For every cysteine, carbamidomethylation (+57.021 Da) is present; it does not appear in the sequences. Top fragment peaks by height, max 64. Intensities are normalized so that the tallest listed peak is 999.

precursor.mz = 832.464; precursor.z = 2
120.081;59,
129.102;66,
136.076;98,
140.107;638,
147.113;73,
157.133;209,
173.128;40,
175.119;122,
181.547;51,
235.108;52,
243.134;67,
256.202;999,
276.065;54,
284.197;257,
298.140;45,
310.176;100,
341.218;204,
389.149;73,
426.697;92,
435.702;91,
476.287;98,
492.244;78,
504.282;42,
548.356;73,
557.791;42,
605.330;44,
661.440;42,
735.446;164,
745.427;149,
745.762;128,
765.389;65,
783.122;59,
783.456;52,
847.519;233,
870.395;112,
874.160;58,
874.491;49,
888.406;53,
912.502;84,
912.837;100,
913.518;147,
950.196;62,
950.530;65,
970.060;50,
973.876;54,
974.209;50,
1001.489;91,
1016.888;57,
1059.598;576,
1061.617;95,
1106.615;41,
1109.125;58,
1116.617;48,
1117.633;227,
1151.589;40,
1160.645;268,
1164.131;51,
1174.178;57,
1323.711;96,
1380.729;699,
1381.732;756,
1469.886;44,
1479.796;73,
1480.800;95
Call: K[+56.0262]VGYTPDWIFLLR
Reliability: 0.90
PTMs: propionylation on K1
Calculated monoisotopic mass: 1662.9134 Da
Backbone bonds with an ion: 9 of 12
Neutral mass: 1662.913 Da
Stretches of unproven order: P6-D7, F10-L12
Peaks accounted for: immonium F at 120.081, immonium Y at 136.076, a_1 at 157.133, y_1 at 175.119, a_2 at 256.202, b_2 at 284.197, b_3 at 341.218, a_4 at 476.287, b_4 at 504.282, y_4 at 548.356, b_5 at 605.330, y_5 at 661.440, y_6 at 847.519, y_8 at 1059.598, y_9 at 1160.645, y_10 at 1323.711, y_11 at 1380.729, y_11 M+1 at 1381.732, y_12 at 1479.796, y_12 M+1 at 1480.800

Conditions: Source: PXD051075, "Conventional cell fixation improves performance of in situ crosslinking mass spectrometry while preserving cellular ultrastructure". Organisms in this study: Escherichia coli and Homo sapiens. The proteins had been digested by trypsin. Setup: Orbitrap Eclipse, HCD.